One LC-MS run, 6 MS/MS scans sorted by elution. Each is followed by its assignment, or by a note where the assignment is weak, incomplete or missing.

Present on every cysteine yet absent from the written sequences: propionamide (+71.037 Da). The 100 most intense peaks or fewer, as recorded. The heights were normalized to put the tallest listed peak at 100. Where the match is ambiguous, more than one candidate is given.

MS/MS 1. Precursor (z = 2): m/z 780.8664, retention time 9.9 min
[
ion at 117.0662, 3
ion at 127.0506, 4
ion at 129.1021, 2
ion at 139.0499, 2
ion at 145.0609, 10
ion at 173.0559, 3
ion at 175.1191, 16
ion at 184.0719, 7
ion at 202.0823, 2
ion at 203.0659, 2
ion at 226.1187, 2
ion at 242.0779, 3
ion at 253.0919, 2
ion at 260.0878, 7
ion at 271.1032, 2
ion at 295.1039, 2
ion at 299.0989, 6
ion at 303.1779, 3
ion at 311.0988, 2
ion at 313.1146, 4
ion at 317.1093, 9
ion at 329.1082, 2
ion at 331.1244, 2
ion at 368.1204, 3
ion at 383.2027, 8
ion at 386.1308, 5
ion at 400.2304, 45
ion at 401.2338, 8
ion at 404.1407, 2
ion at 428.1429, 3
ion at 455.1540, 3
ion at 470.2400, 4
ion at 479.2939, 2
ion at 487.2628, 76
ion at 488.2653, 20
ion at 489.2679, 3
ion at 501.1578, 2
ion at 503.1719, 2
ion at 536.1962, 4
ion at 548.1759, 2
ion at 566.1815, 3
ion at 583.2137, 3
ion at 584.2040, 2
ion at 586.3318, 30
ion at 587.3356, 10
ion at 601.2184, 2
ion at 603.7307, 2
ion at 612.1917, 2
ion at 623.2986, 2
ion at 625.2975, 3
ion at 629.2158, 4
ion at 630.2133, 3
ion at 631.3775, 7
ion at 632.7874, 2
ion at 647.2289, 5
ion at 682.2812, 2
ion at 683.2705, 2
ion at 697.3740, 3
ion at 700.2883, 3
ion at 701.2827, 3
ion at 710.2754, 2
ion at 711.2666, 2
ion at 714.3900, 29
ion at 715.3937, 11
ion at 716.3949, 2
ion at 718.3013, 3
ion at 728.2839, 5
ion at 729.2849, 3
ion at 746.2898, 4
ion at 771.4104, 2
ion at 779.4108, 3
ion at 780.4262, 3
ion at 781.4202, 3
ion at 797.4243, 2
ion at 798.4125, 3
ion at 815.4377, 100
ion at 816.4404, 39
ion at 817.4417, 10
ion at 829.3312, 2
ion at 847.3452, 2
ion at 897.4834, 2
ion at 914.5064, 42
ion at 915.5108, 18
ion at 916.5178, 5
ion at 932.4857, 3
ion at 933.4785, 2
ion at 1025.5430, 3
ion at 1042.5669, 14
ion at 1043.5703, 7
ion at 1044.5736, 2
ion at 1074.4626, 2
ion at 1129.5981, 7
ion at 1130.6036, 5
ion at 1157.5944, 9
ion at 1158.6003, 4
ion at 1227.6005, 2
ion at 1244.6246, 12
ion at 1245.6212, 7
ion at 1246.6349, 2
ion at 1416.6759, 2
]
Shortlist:
1. GSGDSS(fo)QVTQVSPQR: high
Explained intensity: 86%
From protein: Integrin beta-3 (ITGB3, P05106)
Peak assignments: 117.0662 (a2) | 127.0506 (b2-H2O) | 145.0609 (b2) | 173.0559 (internal-GD) | 175.1191 (y1) | 184.0719 (b3-H2O) | 202.0823 (b3) | 203.0659 (internal-DS) | 226.1187 (internal-PQ) | 242.0779 (internal-SGD-H2O) | 260.0878 (internal-SGD) | 299.0989 (b4-H2O) | 303.1779 (y2) | 313.1146 (internal-SS(fo)Q-H2O) | 317.1093 (b4) | 331.1244 (internal-SS(fo)Q) | 383.2027 (y3-NH3) | 386.1308 (b5-H2O) | 400.2304 (y3) | 401.2338 (y3 13C) | 404.1407 (b5) | 470.2400 (y4-NH3) | 487.2628 (y4) | 488.2653 (y4 13C) | 489.2679 (y4 13C2) | 501.1578 (b6-H2O) | 586.3318 (y5) | 587.3356 (y5 13C) | 629.2158 (b7-H2O) | 630.2133 (b7-H2O 13C) | 647.2289 (b7) | 714.3900 (y6) | 715.3937 (y6 13C) | 716.3949 (y6 13C2) | 718.3013 (a8) | 728.2839 (b8-H2O) | 729.2849 (b8-H2O 13C) | 746.2898 (b8) | 797.4243 (y7-H2O) | 798.4125 (y7-NH3) | 815.4377 (y7) | 816.4404 (y7 13C) | 817.4417 (y7 13C2) | 829.3312 (b9-H2O) | 847.3452 (b9) | 897.4834 (y8-NH3) | 914.5064 (y8) | 915.5108 (y8 13C) | 916.5178 (y8 13C2) | 1025.5430 (y9-NH3) | 1042.5669 (y9) | 1043.5703 (y9 13C) | 1044.5736 (y9 13C2) | 1074.4626 (b11) | 1157.5944 (y10) | 1158.6003 (y10 13C) | 1227.6005 (y11-NH3) | 1244.6246 (y11) | 1245.6212 (y11 13C) | 1246.6349 (y11 13C2) | 1416.6759 (y13)

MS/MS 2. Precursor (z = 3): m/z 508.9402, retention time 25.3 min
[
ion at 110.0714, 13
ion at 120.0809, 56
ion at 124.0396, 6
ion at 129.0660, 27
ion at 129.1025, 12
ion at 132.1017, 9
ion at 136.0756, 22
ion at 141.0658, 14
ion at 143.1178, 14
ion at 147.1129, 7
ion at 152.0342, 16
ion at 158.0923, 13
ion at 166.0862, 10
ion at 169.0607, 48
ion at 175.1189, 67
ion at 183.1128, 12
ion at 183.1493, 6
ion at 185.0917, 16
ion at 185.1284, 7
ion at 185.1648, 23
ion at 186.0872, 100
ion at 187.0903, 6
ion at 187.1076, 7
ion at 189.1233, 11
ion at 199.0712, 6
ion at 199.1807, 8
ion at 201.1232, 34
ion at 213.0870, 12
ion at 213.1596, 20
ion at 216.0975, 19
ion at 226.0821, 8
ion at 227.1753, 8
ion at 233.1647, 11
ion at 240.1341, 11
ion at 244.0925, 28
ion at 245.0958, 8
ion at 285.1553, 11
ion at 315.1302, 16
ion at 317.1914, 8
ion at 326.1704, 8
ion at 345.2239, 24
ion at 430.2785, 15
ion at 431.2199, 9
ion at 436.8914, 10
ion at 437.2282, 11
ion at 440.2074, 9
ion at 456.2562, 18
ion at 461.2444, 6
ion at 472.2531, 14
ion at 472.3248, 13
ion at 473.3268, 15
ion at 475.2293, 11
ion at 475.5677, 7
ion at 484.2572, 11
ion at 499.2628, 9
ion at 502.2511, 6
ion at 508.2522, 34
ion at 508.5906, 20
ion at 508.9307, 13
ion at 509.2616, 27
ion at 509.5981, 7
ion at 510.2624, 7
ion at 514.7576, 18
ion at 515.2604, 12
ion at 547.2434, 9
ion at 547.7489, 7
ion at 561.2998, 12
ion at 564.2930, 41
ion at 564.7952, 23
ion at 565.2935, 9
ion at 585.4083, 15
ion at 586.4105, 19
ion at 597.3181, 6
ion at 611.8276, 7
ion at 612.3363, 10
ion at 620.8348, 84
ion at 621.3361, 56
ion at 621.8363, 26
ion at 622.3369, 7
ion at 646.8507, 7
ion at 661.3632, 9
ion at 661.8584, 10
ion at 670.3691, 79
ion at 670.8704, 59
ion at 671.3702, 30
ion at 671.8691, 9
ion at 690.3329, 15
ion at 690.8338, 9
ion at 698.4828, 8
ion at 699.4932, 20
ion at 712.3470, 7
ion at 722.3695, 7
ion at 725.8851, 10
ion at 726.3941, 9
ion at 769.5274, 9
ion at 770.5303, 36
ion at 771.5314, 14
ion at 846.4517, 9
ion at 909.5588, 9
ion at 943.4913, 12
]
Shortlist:
1. GQVLVFLGQSEGLR + a sodium ion in place of a proton (+21.982 Da) (site open): high
From protein: Integrin alpha-IIb (ITGA2B, P08514)
Peak assignments: 120.0809 (F immonium) | 158.0923 (a2) | 169.0607 (b2-NH3) | 175.1189 (y1) | 186.0872 (b2) | 187.0903 (b2 13C) | 285.1553 (b3) | 345.2239 (y3) | 514.7576 (y9++) | 515.2604 (y9++ 13C) | 564.2930 (y10++) | 564.7952 (y10++ 13C) | 565.2935 (y10++ 13C2) | 611.8276 (y11-H2O++) | 620.8348 (y11++) | 621.3361 (y11++ 13C) | 621.8363 (y11++ 13C2) | 622.3369 (y11++ 13C3) | 661.3632 (y12-H2O++) | 661.8584 (y12-NH3++) | 670.3691 (y12++) | 670.8704 (y12++ 13C) | 671.3702 (y12++ 13C2) | 671.8691 (y12++ 13C3) | 725.8851 (y13-NH3++)

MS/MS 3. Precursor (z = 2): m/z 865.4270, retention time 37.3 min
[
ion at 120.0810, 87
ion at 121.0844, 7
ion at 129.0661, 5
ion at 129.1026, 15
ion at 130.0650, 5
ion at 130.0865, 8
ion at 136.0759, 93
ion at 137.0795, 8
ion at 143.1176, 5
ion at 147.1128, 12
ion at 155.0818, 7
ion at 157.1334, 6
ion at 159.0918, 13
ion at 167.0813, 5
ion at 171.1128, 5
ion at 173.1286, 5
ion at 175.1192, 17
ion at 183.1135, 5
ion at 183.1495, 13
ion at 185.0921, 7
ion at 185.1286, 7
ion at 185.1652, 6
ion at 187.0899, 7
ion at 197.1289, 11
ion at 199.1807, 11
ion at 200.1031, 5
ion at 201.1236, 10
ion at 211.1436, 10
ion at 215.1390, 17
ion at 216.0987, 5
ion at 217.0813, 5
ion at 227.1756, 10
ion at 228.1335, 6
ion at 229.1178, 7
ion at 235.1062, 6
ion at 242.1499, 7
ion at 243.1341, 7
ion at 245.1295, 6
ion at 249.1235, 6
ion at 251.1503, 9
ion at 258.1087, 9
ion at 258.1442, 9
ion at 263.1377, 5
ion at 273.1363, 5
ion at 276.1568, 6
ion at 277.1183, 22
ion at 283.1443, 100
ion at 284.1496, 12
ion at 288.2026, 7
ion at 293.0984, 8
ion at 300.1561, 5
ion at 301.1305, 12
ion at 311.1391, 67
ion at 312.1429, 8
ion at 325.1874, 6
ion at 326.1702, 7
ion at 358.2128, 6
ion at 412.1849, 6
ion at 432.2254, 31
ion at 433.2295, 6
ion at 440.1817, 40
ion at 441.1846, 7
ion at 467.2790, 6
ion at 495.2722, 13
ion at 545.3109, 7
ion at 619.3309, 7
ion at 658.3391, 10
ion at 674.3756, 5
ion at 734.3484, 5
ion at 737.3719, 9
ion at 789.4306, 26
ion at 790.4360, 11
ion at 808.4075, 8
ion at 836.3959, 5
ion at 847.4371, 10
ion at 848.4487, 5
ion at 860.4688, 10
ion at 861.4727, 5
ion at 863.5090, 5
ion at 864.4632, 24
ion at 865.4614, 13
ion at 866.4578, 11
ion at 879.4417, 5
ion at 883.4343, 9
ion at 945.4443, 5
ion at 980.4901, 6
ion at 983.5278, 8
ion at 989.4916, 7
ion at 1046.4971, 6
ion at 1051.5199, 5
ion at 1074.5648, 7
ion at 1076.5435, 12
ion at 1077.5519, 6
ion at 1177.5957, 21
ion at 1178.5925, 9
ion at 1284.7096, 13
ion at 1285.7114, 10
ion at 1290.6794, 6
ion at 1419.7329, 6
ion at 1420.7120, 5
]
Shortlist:
1. YFEITSEAPFLHYL: very high
Explained intensity: 59%
From protein: Coronin-1A (CORO1A, P31146)
Peak assignments: 120.0810 (F immonium) | 121.0844 (F immonium 13C) | 136.0759 (Y immonium) | 137.0795 (Y immonium 13C) | 197.1289 (internal-IT-H2O) | 215.1390 (internal-IT) | 217.0813 (internal-SE) | 243.1341 (internal-EI) | 245.1295 (internal-PF) | 249.1235 (internal-FE-CO) | 251.1503 (internal-LH) | 273.1363 (internal-HY-CO) | 277.1183 (internal-FE) | 283.1443 (a2) | 284.1496 (a2 13C) | 301.1305 (internal-HY) | 311.1391 (b2) | 312.1429 (b2 13C) | 358.2128 (internal-PFL) | 412.1849 (a3) | 432.2254 (y3) | 433.2295 (y3 13C) | 440.1817 (b3) | 441.1846 (b3 13C) | 495.2722 (internal-PFLH) | 545.3109 (y4) | 658.3391 (internal-PFLHY) | 789.4306 (y6) | 790.4360 (y6 13C) | 860.4688 (y7) | 861.4727 (y7 13C) | 1076.5435 (y9) | 1077.5519 (y9 13C) | 1177.5957 (y10) | 1178.5925 (y10 13C) | 1290.6794 (y11) | 1419.7329 (y12)

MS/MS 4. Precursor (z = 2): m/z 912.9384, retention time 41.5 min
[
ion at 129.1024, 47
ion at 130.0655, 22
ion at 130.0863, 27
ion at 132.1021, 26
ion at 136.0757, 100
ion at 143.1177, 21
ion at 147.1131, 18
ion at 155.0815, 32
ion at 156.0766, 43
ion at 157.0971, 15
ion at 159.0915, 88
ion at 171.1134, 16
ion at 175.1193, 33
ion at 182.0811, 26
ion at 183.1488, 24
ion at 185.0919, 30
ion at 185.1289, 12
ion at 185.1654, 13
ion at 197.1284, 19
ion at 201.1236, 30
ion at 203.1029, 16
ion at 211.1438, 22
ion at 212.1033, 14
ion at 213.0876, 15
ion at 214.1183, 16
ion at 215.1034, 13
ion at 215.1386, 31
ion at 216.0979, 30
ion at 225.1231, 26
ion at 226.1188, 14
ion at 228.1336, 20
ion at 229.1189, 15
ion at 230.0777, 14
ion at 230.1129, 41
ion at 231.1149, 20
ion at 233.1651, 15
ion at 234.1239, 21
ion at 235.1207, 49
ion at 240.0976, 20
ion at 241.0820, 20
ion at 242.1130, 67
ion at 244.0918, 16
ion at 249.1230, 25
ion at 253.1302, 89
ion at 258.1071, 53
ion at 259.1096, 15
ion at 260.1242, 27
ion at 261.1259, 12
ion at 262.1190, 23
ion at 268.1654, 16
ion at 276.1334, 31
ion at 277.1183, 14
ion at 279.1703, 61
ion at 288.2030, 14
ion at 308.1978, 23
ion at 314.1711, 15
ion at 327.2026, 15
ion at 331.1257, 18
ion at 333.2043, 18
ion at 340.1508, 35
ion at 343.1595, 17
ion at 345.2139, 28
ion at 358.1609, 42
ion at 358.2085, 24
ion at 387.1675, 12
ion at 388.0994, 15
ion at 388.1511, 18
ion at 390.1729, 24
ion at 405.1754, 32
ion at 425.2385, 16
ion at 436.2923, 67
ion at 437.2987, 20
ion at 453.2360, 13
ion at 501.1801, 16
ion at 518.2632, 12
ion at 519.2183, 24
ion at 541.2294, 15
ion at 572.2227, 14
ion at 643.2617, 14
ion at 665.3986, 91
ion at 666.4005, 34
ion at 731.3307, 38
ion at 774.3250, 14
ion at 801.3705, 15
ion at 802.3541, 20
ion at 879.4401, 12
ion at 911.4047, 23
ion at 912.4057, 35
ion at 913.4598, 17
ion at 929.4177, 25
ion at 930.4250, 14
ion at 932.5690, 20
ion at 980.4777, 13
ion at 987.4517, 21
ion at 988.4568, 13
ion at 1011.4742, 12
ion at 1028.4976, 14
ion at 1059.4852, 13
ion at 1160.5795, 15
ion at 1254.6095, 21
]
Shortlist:
1. ELDINTDGAVNFQEFL: high
Explained intensity: 13%
From protein: Protein S100-A8 (S100A8, P05109)
Peak assignments: 132.1021 (y1) | 215.1386 (a2) | 225.1231 (b2-H2O) | 279.1703 (y2) | 340.1508 (b3-H2O) | 358.1609 (b3) | 453.2360 (b4-H2O) | 518.2632 (y4-H2O) | 801.3705 (b7) | 879.4401 (y7-NH3) | 929.4177 (b9) | 930.4250 (b9 13C) | 1011.4742 (b10-NH3) | 1028.4976 (b10)

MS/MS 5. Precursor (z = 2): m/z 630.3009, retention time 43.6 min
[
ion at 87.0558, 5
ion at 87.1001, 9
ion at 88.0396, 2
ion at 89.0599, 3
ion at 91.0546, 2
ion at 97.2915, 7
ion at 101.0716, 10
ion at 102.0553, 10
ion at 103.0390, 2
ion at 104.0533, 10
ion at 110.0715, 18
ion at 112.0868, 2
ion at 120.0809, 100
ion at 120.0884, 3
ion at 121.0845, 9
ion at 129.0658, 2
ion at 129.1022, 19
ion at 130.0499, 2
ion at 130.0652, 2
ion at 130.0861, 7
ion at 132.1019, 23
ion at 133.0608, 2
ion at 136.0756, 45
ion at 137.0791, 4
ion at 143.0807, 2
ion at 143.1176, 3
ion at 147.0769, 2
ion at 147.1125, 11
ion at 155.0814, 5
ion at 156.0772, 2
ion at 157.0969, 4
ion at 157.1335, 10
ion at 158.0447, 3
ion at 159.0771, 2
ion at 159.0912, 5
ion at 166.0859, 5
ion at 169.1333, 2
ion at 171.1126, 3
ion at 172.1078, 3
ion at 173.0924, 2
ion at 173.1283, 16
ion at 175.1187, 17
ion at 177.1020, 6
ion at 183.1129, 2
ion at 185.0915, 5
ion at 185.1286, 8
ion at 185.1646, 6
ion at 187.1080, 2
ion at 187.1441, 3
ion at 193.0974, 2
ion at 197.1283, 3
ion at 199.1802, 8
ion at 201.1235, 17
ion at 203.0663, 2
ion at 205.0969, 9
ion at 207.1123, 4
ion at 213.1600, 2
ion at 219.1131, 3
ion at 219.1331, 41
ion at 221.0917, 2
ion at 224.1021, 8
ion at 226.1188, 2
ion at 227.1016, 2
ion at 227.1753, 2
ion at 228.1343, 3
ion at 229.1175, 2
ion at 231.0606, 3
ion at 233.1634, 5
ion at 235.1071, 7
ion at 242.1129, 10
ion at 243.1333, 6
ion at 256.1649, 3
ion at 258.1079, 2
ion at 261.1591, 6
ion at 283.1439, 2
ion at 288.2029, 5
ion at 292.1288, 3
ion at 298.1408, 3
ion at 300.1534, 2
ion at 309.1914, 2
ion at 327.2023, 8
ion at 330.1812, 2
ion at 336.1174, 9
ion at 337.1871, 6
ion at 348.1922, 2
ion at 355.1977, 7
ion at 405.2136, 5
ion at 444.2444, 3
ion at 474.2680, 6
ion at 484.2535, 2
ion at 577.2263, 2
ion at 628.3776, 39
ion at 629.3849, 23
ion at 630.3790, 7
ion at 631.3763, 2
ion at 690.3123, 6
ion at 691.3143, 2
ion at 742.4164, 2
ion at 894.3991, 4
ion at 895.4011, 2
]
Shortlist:
1. YGDPGSLFGFSL: very high
Explained intensity: 41%
From protein: Integrin alpha-6 (ITGA6, P23229)
Peak assignments: 88.0396 (D immonium) | 120.0809 (F immonium) | 121.0845 (F immonium 13C) | 132.1019 (y1) | 136.0756 (Y immonium) | 137.0791 (Y immonium 13C) | 193.0974 (a2) | 201.1235 (y2-H2O) | 219.1331 (y2) | 221.0917 (b2) | 224.1021 (internal-PGS-H2O) | 242.1129 (internal-PGS) | 292.1288 (internal-GFS) | 336.1174 (b3) | 348.1922 (y3-H2O) | 355.1977 (internal-PGSL) | 405.2136 (y4-H2O) | 577.2263 (b6) | 690.3123 (b7) | 691.3143 (b7 13C) | 894.3991 (b9) | 895.4011 (b9 13C)

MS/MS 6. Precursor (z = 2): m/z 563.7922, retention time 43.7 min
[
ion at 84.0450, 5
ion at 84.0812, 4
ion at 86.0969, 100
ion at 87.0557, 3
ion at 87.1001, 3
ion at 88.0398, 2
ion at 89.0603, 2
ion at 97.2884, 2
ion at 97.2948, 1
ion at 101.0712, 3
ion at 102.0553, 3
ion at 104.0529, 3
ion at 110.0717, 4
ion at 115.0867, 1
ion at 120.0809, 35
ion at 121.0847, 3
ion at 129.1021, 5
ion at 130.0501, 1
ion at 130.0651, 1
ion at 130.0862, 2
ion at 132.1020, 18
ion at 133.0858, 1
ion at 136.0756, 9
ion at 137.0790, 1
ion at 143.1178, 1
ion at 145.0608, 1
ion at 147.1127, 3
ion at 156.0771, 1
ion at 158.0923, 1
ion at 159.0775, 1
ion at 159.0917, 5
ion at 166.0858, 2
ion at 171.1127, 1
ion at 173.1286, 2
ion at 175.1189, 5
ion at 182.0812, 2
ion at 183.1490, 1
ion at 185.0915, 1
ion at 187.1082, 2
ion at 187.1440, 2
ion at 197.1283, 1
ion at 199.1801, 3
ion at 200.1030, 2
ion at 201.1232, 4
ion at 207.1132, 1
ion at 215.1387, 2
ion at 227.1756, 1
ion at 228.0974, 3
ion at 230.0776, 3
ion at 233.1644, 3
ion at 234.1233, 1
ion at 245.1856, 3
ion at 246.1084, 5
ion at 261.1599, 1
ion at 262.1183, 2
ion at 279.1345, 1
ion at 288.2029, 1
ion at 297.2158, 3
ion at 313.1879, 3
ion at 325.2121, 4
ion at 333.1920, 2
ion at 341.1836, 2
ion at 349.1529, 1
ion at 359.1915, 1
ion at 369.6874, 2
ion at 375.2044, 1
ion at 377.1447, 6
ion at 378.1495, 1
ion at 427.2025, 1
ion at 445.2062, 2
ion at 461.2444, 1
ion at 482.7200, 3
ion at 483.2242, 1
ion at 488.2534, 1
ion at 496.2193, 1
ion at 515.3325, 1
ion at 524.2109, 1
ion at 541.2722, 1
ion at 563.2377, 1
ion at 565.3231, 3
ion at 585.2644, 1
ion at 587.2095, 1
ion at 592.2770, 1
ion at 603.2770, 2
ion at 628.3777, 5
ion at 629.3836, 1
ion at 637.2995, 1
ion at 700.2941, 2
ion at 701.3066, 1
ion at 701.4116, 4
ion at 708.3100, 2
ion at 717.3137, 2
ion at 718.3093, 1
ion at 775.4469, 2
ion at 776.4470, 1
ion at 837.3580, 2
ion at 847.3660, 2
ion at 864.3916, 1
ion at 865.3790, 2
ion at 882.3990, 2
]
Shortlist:
1. SGTIFDNFLI: low
Peak assignments: 86.0969 (L/I immonium) | 87.0557 (N immonium) | 87.1001 (L/I immonium 13C) | 88.0398 (D immonium) | 120.0809 (F immonium) | 121.0847 (F immonium 13C) | 132.1020 (y1) | 145.0608 (b2) | 159.0775 (internal-GT) | 187.1440 (internal-TI-CO) | 197.1283 (internal-TI-H2O) | 215.1387 (internal-TI) | 227.1756 (y2-H2O) | 228.0974 (b3-H2O) | 230.0776 (internal-DN) | 233.1644 (internal-IF-CO) | 234.1233 (internal-NF-CO) | 245.1856 (y2) | 246.1084 (b3) | 261.1599 (internal-IF) | 262.1183 (internal-NF) | 341.1836 (b4-H2O) | 359.1915 (b4) | 375.2044 (internal-NFL) | 377.1447 (internal-FDN) | 378.1495 (internal-FDN 13C) | 488.2534 (b5-H2O) | 524.2109 (internal-FDNF) | 603.2770 (b6-H2O) | 717.3137 (b7-H2O) | 864.3916 (b8-H2O) | 865.3790 (b8-NH3) | 882.3990 (b8)

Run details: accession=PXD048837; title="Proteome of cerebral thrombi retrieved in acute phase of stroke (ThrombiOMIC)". The sample was prepared from Homo sapiens. Proteomic profiling of cerebral thrombi retrieved by mechanical thrombectomy from acute ischemic stroke patients with large vessel occlusion, aimed at finding biomarkers of clinical outcome and understanding stroke physiopathology. Thrombus lysates were separated into gel portions (130-40 kDa and 40-15 kDa) and analysed by label-free LC-MS/MS; these runs are the 130-40 kDa portion of six thrombi. Thrombi homogenized in urea/thiourea/DDM/DTT lysis buffer, 100 µg protein short-run on urea PAGE, gel cut at 40 kDa, in-gel trypsin digestion; nanoLC (EASY-Spray C18, 120 min gradient) on Q Exactive Plus, label-free DDA. Conditions of this sample: material: cerebral thrombus; clinical group: acute ischemic stroke with large vessel occlusion; treatment: mechanical thrombectomy; extract: gel portion 130-40 kDa, in-gel tryptic digest. The protein sample was treated with trypsin for digestion. Fragment ions were generated by HCD.